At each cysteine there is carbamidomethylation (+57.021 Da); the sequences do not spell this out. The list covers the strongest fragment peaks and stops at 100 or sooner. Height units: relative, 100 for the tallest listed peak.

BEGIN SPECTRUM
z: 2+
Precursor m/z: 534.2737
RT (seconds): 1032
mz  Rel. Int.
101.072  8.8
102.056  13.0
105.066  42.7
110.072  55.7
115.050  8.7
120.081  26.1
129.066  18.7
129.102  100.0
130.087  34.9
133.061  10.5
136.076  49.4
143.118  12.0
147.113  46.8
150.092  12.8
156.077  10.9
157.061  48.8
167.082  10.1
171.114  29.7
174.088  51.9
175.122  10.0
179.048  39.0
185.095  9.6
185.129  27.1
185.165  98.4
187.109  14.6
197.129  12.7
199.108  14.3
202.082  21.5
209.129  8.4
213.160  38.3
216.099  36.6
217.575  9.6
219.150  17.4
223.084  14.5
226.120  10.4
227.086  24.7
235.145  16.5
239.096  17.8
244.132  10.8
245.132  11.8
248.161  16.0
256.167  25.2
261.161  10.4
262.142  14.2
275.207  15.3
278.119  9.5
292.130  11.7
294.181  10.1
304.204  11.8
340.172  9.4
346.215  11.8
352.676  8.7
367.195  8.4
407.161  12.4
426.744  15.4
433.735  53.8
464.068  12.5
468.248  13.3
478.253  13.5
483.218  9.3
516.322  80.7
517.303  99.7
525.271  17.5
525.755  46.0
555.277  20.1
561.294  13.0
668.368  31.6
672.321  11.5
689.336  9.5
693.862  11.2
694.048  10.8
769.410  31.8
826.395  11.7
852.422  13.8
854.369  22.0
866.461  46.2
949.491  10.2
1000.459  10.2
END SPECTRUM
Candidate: NSPTLSTGYK - 99%
PTMs: none; Mass error: +3.1 ppm; Explained intensity: 31%; Observed mass: 1066.533 Da; Specificity: one end was not made by the enzyme; Order not fixed by the main ion series: N1-S2, G8-Y9
Assigned peaks: 147.113 (y1+), 367.195 (y3+), 468.248 (y4+), 555.277 (y5+), 668.368 (y6+), 769.410 (y7+), 866.461 (y8+), 433.735 (y8++), 202.082 (b2+), 129.102 (y1-H2O+), 130.087 (y1-NH3+), 174.088 (a2+), 525.271 (p-H2O++), 525.755 (p-NH3++), 136.076 (immonium Y)

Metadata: The enzyme used for digestion was trypsin. The mass spectrometer used was Q Exactive HF, with HCD as the fragmentation method.